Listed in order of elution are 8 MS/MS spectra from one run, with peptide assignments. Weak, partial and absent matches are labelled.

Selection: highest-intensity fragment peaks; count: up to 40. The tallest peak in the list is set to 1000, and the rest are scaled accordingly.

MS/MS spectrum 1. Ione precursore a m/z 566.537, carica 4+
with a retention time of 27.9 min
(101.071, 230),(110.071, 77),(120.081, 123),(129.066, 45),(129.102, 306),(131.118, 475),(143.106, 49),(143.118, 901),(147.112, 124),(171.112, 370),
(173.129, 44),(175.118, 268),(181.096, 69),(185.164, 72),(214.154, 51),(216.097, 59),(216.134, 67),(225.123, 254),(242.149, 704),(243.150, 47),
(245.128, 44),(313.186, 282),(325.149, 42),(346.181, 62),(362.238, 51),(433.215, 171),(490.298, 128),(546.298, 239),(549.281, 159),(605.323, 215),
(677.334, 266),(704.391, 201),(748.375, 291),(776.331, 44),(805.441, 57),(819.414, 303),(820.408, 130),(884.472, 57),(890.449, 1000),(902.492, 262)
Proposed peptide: GLMTTIHAM(ox)TASQPTVDGASKK selected as M+2
Confidence in the match: tentative, 50%
Also possible: GLM(ox)TTIHAMTASQPTVDGASKK selected as M+2, speculative, 30%; GLMTTIH(ox)AMTASQPTVDGASKK selected as M+2, speculative, 5%
These differ only in where the modification sits.
Ion assignments (top candidate): 101.071 -> Q immonium; 110.071 -> H immonium; 129.102 -> y1-H2O; 143.118 -> a2; 147.112 -> y1; 171.112 -> b2; 216.097 -> internal GAS; 362.238 -> y3; 490.298 -> y5; 605.323 -> y6; 704.391 -> y7; 805.441 -> y8; 884.472 -> y9-H2O; 902.492 -> y9

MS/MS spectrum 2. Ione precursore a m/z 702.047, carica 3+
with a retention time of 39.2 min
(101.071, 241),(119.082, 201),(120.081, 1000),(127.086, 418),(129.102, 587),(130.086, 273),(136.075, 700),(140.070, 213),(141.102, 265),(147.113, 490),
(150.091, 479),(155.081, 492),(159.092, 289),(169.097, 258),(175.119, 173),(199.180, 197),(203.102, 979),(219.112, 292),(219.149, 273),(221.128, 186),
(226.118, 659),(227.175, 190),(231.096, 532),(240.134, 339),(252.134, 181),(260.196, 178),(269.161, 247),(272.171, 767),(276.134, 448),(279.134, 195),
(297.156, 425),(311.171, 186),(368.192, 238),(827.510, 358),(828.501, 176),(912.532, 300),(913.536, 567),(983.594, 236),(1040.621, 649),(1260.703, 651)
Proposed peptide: TQ(deam)GPAAAFVGYGGVTVRPNIK
Confidence in the match: good, 85%
Also possible: something else, speculative, 15%
Ion assignments: 120.081 -> F immonium; 129.102 -> y1-H2O; 130.086 -> y1-NH3; 136.075 -> Y immonium; 147.113 -> y1; 203.102 -> a2; 226.118 -> internal GPA; 231.096 -> b2; 240.134 -> internal PAA; 260.196 -> y2; 297.156 -> internal GPAA; 311.171 -> internal PAAA; 827.510 -> y7; 983.594 -> y9; 1040.621 -> y10; 1260.703 -> y12

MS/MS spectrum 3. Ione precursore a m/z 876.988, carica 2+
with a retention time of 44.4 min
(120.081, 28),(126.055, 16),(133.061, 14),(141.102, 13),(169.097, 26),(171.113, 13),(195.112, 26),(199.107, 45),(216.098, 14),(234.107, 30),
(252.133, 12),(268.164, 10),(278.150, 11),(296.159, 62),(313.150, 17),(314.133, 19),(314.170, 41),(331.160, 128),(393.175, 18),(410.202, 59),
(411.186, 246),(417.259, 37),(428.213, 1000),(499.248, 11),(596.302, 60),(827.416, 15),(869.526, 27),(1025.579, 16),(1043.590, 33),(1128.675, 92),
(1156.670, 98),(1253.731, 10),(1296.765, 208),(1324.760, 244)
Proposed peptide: FLRPLLESSIPAPPTN selected as M+1
Confidence in the match: firm, 99%
Also possible: n/a
Ion assignments: 120.081 -> F immonium; 133.061 -> y1; 141.102 -> internal PA-CO; 169.097 -> internal PA; 171.113 -> internal PT-CO; 195.112 -> internal PP; 199.107 -> internal PT; 216.098 -> y2-H2O; 234.107 -> y2; 278.150 -> internal PPT-H2O; 296.159 -> internal PPT; 313.150 -> y3-H2O; 314.133 -> y3-NH3; 331.160 -> y3; 410.202 -> y4-H2O; 411.186 -> y4-NH3; 417.259 -> b3; 428.213 -> y4; 499.248 -> y5; 596.302 -> y6; 869.526 -> b7; 1025.579 -> b9-H2O; 1043.590 -> b9; 1128.675 -> a10; 1156.670 -> b10; 1253.731 -> b11; 1296.765 -> a12; 1324.760 -> b12

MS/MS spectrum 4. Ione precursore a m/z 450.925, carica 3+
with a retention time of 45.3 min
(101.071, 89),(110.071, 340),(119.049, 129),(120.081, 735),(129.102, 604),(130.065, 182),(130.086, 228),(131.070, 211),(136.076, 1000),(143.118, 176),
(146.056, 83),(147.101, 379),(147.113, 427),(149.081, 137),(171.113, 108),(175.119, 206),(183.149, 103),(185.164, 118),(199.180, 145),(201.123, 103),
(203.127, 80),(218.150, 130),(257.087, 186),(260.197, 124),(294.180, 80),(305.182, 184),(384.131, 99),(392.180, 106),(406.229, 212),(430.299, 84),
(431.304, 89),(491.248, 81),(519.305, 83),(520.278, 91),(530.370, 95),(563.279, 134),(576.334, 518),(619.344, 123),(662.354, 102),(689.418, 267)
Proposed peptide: K(carb)LDYVLGLTSAK
Confidence in the match: tentative, 45%
Also possible: (carb)-KLDYVLGLTSAK, speculative, 35%; something else, speculative, 20%
These differ only in where the modification sits.
Ion assignments (top candidate): 129.102 -> y1-H2O; 130.086 -> y1-NH3; 136.076 -> Y immonium; 143.118 -> internal LG-CO; 147.113 -> y1; 171.113 -> internal LG; 201.123 -> y2-NH3; 218.150 -> y2; 305.182 -> y3; 392.180 -> internal LDY; 406.229 -> y4; 491.248 -> internal LDYV; 563.279 -> b4; 576.334 -> y6; 662.354 -> b5; 689.418 -> y7

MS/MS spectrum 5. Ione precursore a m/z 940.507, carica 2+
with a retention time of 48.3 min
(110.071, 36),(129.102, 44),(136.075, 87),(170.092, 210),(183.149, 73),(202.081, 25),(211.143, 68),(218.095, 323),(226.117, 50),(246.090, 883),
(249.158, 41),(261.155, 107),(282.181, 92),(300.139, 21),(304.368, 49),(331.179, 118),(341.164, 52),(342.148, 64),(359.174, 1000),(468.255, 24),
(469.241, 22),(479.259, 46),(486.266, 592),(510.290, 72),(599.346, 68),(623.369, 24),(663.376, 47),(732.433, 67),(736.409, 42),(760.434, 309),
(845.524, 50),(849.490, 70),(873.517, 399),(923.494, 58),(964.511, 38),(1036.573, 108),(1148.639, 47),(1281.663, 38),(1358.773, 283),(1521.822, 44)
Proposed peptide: NMLYPLALDLHIPQNK
Confidence in the match: fair, 75%
Also possible: something else, speculative, 25%
Ion assignments: 110.071 -> H immonium; 129.102 -> y1-H2O; 136.075 -> Y immonium; 183.149 -> internal PL-CO; 211.143 -> internal PL; 218.095 -> a2; 226.117 -> internal PQ; 246.090 -> b2; 261.155 -> y2; 282.181 -> internal PLA; 331.179 -> a3; 341.164 -> b3-H2O; 342.148 -> b3-NH3; 359.174 -> b3; 468.255 -> y4-H2O; 469.241 -> y4-NH3; 479.259 -> internal LDLH; 486.266 -> y4; 510.290 -> internal PLALD; 599.346 -> y5; 736.409 -> y6; 849.490 -> y7; 964.511 -> y8; 1148.639 -> y10; 1281.663 -> b11; 1358.773 -> y12

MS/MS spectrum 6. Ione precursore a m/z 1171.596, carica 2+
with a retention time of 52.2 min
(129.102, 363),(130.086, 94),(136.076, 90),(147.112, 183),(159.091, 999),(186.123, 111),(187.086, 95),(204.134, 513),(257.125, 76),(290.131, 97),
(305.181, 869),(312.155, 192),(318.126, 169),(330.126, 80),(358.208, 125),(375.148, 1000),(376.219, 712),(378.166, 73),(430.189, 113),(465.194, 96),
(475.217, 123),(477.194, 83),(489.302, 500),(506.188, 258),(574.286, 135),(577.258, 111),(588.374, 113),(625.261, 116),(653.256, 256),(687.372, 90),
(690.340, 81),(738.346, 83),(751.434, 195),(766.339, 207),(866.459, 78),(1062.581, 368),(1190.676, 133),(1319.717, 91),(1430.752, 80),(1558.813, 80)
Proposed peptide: GMWMFLQQEKPVDYVLATGK selected as M+1
Confidence in the match: firm, 99%
Also possible: n/a
Ion assignments: 129.102 -> y1-H2O; 130.086 -> y1-NH3; 136.076 -> Y immonium; 147.112 -> y1; 159.091 -> W immonium; 186.123 -> y2-H2O; 204.134 -> y2; 257.125 -> internal QQ; 290.131 -> internal MW-CO; 305.181 -> y3; 312.155 -> internal PVD; 318.126 -> internal MW; 358.208 -> y4-H2O; 375.148 -> b3; 376.219 -> y4; 378.166 -> internal VDY; 465.194 -> internal WMF; 475.217 -> internal PVDY; 489.302 -> y5; 506.188 -> b4; 574.286 -> internal PVDYV; 588.374 -> y6; 625.261 -> a5; 653.256 -> b5; 687.372 -> internal PVDYVL; 738.346 -> a6; 751.434 -> y7; 766.339 -> b6; 866.459 -> y8; 1062.581 -> y10; 1190.676 -> y11; 1319.717 -> y12; 1430.752 -> y13-NH3; 1558.813 -> y14-NH3

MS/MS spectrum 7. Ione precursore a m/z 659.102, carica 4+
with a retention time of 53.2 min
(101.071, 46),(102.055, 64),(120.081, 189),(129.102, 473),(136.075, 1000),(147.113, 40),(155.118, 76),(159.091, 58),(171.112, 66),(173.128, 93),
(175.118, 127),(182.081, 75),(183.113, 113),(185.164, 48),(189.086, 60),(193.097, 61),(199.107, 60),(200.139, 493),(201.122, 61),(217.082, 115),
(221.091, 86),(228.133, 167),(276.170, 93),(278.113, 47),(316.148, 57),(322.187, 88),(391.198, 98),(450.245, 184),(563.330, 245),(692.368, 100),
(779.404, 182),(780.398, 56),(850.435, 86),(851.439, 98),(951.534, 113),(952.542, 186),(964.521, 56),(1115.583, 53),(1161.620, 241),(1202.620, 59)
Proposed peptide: NLYGYGVTDVLFKPTLASEIQFR selected as M+2
Confidence in the match: good, 90%
Also possible: n/a
Ion assignments: 101.071 -> Q immonium; 102.055 -> E immonium; 120.081 -> F immonium; 136.075 -> Y immonium; 171.112 -> internal PT-CO; 173.128 -> internal VT-CO; 175.118 -> y1; 183.113 -> internal VT-H2O; 189.086 -> internal TD-CO; 193.097 -> internal YG-CO; 199.107 -> internal PT; 200.139 -> a2; 201.122 -> internal VT; 217.082 -> internal TD; 221.091 -> internal YG; 228.133 -> b2; 276.170 -> internal FK; 278.113 -> internal GYG; 316.148 -> internal VTD; 322.187 -> y2; 391.198 -> b3; 450.245 -> y3; 563.330 -> y4; 692.368 -> y5; 779.404 -> y6; 850.435 -> y7; 851.439 -> y7 isotope; 1161.620 -> y10; 1202.620 -> y21 2+

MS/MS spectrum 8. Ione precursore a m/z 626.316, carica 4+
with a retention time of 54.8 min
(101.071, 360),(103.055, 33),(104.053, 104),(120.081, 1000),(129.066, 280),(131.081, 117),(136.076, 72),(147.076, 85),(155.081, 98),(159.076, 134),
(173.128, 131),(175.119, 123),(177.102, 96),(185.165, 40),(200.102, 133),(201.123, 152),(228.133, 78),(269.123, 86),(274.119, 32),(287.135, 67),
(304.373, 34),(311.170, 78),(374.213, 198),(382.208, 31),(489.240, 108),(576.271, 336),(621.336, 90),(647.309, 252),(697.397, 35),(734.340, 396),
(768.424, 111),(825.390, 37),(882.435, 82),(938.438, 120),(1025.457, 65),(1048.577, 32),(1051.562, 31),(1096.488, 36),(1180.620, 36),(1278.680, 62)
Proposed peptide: GAAGLVE(me)ALH(ox)VMVQASGFSASDAQR
Confidence in the match: tentative, 50%
Also possible: GAAGLVE(me)ALHVM(ox)VQASGFSASDAQR, speculative, 35%; something else, speculative, 15%
These differ only in where the modification sits.
Ion assignments (top candidate): 101.071 -> a2; 104.053 -> M immonium; 120.081 -> F immonium; 129.066 -> b2; 131.081 -> internal AS-CO; 159.076 -> internal AS; 175.119 -> y1; 200.102 -> b3; 228.133 -> internal VQ; 269.123 -> internal QAS-H2O; 287.135 -> internal QAS; 374.213 -> y3; 489.240 -> y4; 576.271 -> y5; 647.309 -> y6; 734.340 -> y7; 938.438 -> y9; 1025.457 -> y10; 1048.577 -> b11; 1096.488 -> y11; 1278.680 -> b13

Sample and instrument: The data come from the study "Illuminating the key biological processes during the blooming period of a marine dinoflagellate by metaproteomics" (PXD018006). Species sampled: Prorocentrum donghaiense. The sample: material: cells (field phytoplankton); setting: coastal sea, dinoflagellate bloom area; extract: tryptic peptides, high-pH reversed-phase fraction. Proteins were subjected to digestion with trypsin. Acquisition: HCD on Q Exactive HF.